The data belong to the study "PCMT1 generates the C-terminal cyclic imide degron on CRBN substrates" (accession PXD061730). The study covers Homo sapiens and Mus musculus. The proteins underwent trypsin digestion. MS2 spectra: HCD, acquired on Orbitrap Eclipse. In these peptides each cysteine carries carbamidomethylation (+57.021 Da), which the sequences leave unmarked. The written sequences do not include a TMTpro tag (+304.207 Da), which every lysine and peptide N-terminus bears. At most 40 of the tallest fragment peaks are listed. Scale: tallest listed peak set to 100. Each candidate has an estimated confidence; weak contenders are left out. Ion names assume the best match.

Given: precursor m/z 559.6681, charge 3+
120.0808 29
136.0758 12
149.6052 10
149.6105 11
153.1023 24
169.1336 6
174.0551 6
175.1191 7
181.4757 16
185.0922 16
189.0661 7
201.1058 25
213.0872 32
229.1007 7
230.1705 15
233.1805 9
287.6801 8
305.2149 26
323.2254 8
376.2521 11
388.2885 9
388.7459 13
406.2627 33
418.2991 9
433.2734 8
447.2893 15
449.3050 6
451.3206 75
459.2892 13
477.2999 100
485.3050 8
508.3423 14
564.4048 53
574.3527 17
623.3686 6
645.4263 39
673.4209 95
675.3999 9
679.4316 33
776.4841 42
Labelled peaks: int PD-CO 185.0922, int PM-CO 201.1058, int PD 213.0872, int PM 229.1007, cleaved tag 305.2149, y4++ 388.7459, b1+ 406.2627, a2+ 449.3050, y1+ 451.3206, b2-H2O+ 459.2892, b2+ 477.2999, y2+ 564.4048, b3+ 574.3527, a4+ 645.4263, b4+ 673.4209, y3+ 679.4316, y4+ 776.4841
ID: TAPVPMPDLK, probability 0.99
Modified residues: only the fixed ones
Calculated mass: 1675.9828 Da
Matched intensity: 71%
Bonds covered: 8 of 9
Cleavage: one end was not made by the enzyme